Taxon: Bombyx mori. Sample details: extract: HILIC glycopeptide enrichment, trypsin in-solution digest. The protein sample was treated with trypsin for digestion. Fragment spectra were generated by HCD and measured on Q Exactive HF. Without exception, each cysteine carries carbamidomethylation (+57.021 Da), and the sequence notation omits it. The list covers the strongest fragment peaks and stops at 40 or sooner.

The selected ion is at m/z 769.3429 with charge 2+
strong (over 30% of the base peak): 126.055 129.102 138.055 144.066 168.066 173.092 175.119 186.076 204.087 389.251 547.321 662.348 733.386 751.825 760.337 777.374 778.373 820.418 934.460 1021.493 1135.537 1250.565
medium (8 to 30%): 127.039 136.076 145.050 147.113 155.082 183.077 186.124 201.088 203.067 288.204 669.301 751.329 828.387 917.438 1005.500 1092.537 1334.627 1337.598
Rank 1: EASDNSNSADSATIR
Probability: 0.99
Calculated monoisotopic mass: 1536.6652 Da
Explained intensity: 51%
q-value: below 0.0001
Matched peaks:
a2	173.092
y1	175.119
b2-H2O	183.077
b2	201.088
int SD	203.067
y2	288.204
y3	389.251
y5	547.321
y6	662.348
y13²⁺	669.301
y7	733.386
p-H2O²⁺	760.337
y8	820.418
y9-NH3	917.438
y9	934.460
y10	1021.493
y11	1135.537
y12	1250.565
y13	1337.598